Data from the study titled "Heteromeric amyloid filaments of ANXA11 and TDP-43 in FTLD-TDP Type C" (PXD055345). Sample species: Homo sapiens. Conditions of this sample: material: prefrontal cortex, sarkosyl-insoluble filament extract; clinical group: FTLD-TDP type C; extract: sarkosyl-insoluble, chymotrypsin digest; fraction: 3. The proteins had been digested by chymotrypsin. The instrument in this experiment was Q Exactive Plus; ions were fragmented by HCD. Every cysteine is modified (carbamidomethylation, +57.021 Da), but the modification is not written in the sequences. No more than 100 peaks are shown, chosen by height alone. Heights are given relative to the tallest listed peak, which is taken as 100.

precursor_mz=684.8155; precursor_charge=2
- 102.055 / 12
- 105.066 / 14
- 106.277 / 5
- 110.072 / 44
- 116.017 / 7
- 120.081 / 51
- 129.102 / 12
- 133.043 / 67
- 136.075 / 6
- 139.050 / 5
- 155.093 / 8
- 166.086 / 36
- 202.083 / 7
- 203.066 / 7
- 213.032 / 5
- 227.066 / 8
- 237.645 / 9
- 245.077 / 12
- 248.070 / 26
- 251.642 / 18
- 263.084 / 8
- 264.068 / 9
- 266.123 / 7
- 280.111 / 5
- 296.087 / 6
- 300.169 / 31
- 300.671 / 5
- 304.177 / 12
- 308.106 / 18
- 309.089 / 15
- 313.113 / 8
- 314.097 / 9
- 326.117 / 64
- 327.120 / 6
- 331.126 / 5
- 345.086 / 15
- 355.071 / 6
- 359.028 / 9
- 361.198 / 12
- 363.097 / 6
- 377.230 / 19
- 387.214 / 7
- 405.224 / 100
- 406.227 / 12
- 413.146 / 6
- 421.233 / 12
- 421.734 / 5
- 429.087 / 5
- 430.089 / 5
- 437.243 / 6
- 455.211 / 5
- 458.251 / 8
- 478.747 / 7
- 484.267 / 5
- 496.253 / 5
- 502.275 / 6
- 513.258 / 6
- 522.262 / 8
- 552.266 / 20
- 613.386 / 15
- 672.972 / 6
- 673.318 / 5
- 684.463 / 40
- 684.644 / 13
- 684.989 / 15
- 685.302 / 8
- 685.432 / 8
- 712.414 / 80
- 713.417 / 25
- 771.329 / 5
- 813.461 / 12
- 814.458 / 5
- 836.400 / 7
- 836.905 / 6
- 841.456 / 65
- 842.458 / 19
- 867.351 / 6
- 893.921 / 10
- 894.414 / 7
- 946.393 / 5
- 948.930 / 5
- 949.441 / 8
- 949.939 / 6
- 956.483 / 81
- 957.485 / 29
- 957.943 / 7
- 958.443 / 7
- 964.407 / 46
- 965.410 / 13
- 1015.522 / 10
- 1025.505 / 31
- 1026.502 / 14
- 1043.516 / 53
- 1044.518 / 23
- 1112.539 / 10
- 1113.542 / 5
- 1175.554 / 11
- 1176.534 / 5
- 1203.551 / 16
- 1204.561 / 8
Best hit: RFTPPLEDSCF
ID confidence: firm
Also possible: none
Elemental formula: C61H89N15O19S | Calculated mass: 1367.6180 Da | Precursor error: -1.1 ppm | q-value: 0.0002 | Source protein: Epoxide hydrolase 1 (EPHX1, P07099) | Residues: 71-81 | Protein's organism: Homo sapiens | Precursor neutral mass: 1367.616 Da
Marked peaks: y1 +F at 166.086; y2 +C at 326.117; y3 +S at 413.146; y7 at 867.351; y8 +P at 964.407; b2 +RF at 304.177; b3 +T at 405.224; b4 +P at 502.275; b5^2 +P at 300.169; b6 +L at 712.414; b7 +E at 841.456; b7^2 at 421.233; b8 +D at 956.483; b8^2 at 478.747; b9 +S at 1043.516; b9^2 at 522.262; b10 +C at 1203.551; y2-18 at 308.106; y8-18 at 946.393; b3-18 at 387.214; b4-18 at 484.267; b9-18 at 1025.505; b9-18^2 at 513.258; a3 at 377.230; a7 at 813.461; a9 at 1015.522; a10 at 1175.554; int. DS at 203.066; int. ED-18 at 227.066; int. ED at 245.077; int. SC at 248.070; int. DSC-18 at 345.086; int. DSC at 363.097; int. PPLE at 437.243; int. PLED at 455.211; int. PPLED at 552.266; imm E at 102.055; imm F at 120.081; imm C(cam) at 133.043; b5^2 13C at 300.671; y2 13C at 327.120; b3 13C at 406.227; b7^2 13C at 421.734; b6 13C at 713.417; a7 13C at 814.458; b7 13C at 842.458; b8 13C at 957.485; y8 13C at 965.410; b9-18 13C at 1026.502; b9 13C at 1044.518; b10 13C at 1204.561